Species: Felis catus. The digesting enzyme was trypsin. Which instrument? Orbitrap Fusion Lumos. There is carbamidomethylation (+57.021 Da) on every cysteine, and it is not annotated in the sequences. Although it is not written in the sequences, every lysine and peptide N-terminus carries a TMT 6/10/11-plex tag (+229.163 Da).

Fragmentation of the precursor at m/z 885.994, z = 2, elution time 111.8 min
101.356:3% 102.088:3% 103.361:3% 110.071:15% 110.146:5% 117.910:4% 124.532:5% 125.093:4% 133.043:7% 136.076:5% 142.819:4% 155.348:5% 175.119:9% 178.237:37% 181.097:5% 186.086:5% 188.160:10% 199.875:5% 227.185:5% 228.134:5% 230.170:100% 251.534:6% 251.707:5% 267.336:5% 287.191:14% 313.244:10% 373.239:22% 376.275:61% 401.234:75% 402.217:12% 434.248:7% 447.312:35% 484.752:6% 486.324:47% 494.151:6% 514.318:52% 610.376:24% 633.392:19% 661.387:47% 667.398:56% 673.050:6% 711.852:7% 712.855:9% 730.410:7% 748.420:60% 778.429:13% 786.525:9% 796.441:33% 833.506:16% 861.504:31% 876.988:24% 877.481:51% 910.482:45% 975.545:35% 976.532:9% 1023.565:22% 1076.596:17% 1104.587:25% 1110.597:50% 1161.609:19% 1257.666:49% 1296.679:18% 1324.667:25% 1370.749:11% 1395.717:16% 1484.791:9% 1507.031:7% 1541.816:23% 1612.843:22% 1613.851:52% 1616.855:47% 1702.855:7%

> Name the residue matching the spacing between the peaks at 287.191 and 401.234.
A residue mass of 114.043, that of asparagine (N), matches the observed gap of 114.043.

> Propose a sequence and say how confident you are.
GNIFSLNEGYAK (prob. 99%)

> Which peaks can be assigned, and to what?
| m/z | ion |
|---|---|
| 376.275 | y1 |
| 447.312 | y2 |
| 610.376 | y3 |
| 667.398 | y4 |
| 796.441 | y5 |
| 910.482 | y6 |
| 1023.565 | y7 |
| 1110.597 | y8 |
| 1257.666 | y9 |
| 1370.749 | y10 |
| 1484.791 | y11 |
| 287.191 | b1 |
| 401.234 | b2 |
| 514.318 | b3 |
| 661.387 | b4 |
| 748.420 | b5 |
| 861.504 | b6 |
| 975.545 | b7 |
| 1104.587 | b8 |
| 1161.609 | b9 |
| 1324.667 | b10 |
| 1395.717 | b11 |
| 778.429 | y5-H2O |
| 730.410 | b5-H2O |
| 373.239 | a2 |
| 486.324 | a3 |
| 633.392 | a4 |
| 833.506 | a6 |
| 1076.596 | a8 |
| 1296.679 | a10 |
| 876.988 | precursor-H2O²⁺ |
| 877.481 | precursor-NH3²⁺ |
| 228.134 | int(NI) |
| 136.076 | immonium Y |
| 230.170 | whole tag |